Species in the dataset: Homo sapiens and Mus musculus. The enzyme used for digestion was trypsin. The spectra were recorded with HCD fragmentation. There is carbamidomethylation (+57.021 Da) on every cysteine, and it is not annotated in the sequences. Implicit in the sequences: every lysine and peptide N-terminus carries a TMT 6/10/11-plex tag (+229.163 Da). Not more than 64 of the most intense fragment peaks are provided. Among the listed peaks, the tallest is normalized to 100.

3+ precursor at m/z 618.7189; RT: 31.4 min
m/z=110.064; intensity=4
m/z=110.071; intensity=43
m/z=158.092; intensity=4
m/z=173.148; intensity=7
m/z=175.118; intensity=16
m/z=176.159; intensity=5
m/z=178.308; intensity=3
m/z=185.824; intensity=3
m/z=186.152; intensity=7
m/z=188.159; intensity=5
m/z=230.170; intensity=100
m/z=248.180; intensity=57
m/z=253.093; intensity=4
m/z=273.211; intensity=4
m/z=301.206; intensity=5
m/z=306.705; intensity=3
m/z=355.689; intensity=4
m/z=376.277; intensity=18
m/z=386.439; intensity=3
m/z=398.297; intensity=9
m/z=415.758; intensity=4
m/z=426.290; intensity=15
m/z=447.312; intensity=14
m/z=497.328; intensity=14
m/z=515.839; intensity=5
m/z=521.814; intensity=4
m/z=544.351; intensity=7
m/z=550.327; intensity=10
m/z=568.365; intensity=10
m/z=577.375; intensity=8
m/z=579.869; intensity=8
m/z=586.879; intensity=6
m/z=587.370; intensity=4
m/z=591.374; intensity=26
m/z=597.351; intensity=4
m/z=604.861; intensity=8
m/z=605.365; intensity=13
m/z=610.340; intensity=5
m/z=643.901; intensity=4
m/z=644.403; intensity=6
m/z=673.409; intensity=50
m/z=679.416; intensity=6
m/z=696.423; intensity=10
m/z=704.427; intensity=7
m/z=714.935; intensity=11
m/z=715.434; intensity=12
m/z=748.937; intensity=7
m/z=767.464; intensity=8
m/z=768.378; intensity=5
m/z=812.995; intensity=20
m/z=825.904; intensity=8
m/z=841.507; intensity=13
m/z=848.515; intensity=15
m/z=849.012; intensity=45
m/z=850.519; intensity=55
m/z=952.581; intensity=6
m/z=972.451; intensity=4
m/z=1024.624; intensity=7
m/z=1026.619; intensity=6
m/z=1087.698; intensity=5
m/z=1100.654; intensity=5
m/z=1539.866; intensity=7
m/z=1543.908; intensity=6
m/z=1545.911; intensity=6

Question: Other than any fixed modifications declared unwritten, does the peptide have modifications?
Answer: No, none.

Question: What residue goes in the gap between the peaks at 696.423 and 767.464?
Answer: A residue mass of 71.037, that of alanine (A), matches the observed gap of 71.041.

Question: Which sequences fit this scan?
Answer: PVAAQAGKPEAK
Confidence: confident, 99%
Next best: nothing close

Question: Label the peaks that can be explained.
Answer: 376.277 y1 +K | 447.312 y2 +A | 673.409 y4 +PE | 515.839 y5++ +K | 1087.698 y6 +G | 544.351 y6++ | 579.869 y7++ +A | 643.901 y8++ +Q | 679.416 y9++ +A | 714.935 y10++ +A | 426.290 b2 +PV | 497.328 b3 +A | 568.365 b4 +A | 696.423 b5 +Q | 767.464 b6 +A | 591.374 b8++ +GK | 704.427 b10++ +PE | 398.297 a2 | 230.170 cleaved tag | 644.403 y8++ 13C | 715.434 y10++ 13C

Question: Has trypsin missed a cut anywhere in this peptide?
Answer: No, none.